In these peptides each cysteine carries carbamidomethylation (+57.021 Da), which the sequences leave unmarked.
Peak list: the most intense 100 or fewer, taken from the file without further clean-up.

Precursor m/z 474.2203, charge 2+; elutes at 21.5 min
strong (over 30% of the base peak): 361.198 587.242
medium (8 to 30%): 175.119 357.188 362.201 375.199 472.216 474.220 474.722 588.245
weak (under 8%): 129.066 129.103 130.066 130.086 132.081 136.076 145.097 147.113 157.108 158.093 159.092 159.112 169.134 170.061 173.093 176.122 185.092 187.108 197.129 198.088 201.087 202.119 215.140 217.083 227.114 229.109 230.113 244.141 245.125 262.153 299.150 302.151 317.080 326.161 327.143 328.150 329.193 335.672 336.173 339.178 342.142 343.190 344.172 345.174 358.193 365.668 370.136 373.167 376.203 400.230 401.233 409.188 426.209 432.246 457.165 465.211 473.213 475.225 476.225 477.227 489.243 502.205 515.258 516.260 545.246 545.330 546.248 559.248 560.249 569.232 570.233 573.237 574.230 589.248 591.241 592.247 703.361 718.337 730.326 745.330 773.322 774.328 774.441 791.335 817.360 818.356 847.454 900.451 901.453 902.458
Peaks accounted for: 157.11 = y1-H2O+ | 158.09 = y1-NH3+ | 175.12 = y1+ | 176.12 = y1+ isotope | 357.19 = b3-H2O+ | 358.19 = b3-H2O+ isotope | 375.20 = b3+ | 376.20 = b3+ isotope | 465.21 = parent-H2O++ | 472.22 = b4-NH3+ | 474.22 = parent++ | 474.72 = parent++ isotope | 475.23 = parent++ 2nd isotope | 489.24 = b4+ | 573.24 = y4+ | 773.32 = b6+ | 774.33 = b6+ isotope
Ranked matches:
- FLNNFDR with a sodium ion in place of a proton (+21.982 Da); the site is not settled: likely, 80%
Neutral mass: 946.426 Da

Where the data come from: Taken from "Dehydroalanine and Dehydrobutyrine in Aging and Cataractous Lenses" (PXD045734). The sample was taken from Homo sapiens. The sample: material: lens fiber cells; extract: urea-insoluble fraction. The protease used was trypsin. Mass spectrometer: Q Exactive. Fragmentation method: HCD.